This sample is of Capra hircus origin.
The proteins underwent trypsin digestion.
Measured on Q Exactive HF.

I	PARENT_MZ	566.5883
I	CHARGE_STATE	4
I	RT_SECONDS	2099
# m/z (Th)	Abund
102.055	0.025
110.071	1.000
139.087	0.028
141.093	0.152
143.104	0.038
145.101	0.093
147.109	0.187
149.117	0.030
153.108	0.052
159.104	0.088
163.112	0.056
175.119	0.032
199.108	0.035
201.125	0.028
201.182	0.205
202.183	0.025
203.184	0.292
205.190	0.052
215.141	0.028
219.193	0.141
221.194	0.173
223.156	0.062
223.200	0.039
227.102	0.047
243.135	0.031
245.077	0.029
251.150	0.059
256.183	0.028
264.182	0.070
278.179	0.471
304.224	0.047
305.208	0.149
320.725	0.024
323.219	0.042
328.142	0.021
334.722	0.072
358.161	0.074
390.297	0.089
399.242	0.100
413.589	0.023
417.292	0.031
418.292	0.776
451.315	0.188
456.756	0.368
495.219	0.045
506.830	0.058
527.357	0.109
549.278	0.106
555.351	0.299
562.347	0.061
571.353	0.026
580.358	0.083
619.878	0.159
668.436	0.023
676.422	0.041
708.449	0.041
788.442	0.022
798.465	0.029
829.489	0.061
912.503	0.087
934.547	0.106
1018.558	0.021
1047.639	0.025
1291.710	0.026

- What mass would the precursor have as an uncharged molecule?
  Subtract 1.00728 from the m/z and multiply the result by 4: 2262.324 Da.

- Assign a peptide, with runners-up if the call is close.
  1. [+304.2054]-LHIEDLPEK[+304.2054]EK[+304.2054]	99%

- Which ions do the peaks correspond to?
  immonium E = 102.055 | immonium H = 110.071 | PE-CO internal = 199.108 | HI-CO internal = 223.156 | PE internal = 227.102 | IE internal = 243.135 | ED internal = 245.077 | HI internal = 251.150 | b2^2 = 278.179 | b3^2 = 334.722 | IED internal = 358.161 | a1 = 390.297 | b4^2 = 399.242 | y5^3 = 413.589 | b1 = 418.292 | y1 = 451.315 | b5^2 = 456.756 | HIED internal = 495.219 | y3^2 = 506.830 | a2 = 527.357 | b2 = 555.351 | y2-H2O = 562.347 | y4^2 = 571.353 | y2 = 580.358 | y5^2 = 619.878 | b3 = 668.436 | y6^2 = 676.422 | PEK[+304.2054]E internal = 788.442 | b5 = 912.503

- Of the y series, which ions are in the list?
  y1, y2, y3, y4, y5 and y6.

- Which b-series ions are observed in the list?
  b1, b2, b3, b4 and b5.

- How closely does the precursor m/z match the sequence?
  A theoretical m/z of 566.5911 puts the error at -4.9 ppm.

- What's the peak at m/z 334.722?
  That's b3^2 at m/z 334.722, in other words the first 3 residues (LHI), charge 2+.